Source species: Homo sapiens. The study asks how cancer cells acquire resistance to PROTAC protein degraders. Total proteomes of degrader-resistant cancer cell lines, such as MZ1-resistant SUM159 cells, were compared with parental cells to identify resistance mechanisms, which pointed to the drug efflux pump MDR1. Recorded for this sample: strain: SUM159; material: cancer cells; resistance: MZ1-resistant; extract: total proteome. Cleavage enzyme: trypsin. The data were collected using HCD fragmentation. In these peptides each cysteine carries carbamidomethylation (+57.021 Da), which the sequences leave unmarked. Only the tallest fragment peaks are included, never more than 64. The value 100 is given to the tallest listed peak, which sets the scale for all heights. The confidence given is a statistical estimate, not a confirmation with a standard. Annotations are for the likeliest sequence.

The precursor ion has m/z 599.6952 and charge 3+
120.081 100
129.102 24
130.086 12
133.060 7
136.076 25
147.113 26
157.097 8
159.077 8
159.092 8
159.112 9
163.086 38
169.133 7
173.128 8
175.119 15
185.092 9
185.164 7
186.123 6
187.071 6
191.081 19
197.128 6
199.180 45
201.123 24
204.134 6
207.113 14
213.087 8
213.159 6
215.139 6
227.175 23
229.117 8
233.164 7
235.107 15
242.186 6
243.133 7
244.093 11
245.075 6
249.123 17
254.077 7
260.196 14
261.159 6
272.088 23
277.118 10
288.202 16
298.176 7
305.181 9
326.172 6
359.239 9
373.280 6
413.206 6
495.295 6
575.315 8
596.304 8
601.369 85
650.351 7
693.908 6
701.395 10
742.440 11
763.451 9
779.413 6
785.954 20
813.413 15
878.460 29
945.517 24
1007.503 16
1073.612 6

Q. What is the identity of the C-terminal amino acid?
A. Lysine, K.

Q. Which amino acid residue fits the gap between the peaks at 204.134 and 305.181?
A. The spacing of 101.047 matches threonine (T), whose residue mass is 101.048.

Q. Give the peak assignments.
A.
F immonium: 120.08
a2: 199.18
y1: 147.11
y8: 945.52
y1-18: 129.10
b2: 227.18
y14^2+: 785.95
y1-17: 130.09
y13^2+: 742.44
y6: 701.40
y3: 305.18
W immonium: 159.09
int. LSP: 298.18
y2: 204.13
y2-18: 186.12
y9: 1073.61
y12^2+: 693.91
y13^3+: 495.30

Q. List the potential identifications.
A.
1. LLSPSILKPFPLWTGK | secure